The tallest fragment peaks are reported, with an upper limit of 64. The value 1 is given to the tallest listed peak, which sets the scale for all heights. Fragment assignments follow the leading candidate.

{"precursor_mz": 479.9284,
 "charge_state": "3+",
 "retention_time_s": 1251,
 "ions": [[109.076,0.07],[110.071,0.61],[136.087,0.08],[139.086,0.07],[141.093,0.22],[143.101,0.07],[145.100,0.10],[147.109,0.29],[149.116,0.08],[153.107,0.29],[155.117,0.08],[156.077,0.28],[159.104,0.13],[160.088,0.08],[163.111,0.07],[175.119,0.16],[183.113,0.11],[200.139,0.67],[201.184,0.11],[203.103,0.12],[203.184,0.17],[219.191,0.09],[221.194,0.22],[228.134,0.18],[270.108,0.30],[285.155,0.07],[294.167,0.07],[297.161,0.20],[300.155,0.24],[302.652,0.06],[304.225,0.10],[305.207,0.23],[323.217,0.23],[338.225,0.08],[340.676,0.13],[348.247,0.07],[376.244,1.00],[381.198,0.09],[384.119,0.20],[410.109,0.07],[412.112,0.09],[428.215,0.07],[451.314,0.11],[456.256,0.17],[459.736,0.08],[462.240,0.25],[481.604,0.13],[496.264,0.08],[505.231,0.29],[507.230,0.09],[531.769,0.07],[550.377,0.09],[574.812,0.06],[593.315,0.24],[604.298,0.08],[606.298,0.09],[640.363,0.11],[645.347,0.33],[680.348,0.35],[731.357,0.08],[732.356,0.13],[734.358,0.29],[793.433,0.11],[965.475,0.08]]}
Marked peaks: 203.103 [y2 +PS], 300.155 [y3 +P], 456.256 [y4 +R], 593.315 [y5 +H], 297.161 [y5 2+], 680.348 [y6 +S], 340.676 [y6 2+], 793.433 [y7 +L], 965.475 [y9 +GD], 531.769 [y10 2+ +P], 376.244 [b1 +[iTRAQ8plex]-A], 645.347 [b4 +PGD], 270.108 [int. PGD], 381.198 [int. SHR], 110.071 [imm. H]
Candidates, best first:
* [iTRAQ8plex]-APGDLSHRPPS (near certain, 99%)
Modified residues: an iTRAQ 8-plex tag on the N-terminus
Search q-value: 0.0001
Source protein: Peptidase M60 domain-containing protein (C7M84_018882, A0A423SG64)
Organism: Penaeus vannamei
Specificity: one end was not made by the enzyme
Residues whose order the peaks leave open: G3-D4, P10-S11

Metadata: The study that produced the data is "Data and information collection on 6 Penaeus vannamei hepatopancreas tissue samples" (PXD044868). Species: Penaeus vannamei. Sample conditions: material: hepatopancreas; treatment: white spot syndrome virus infection; time: 12 h post infection. The digest was prepared with trypsin. MS instrument: Q Exactive HF.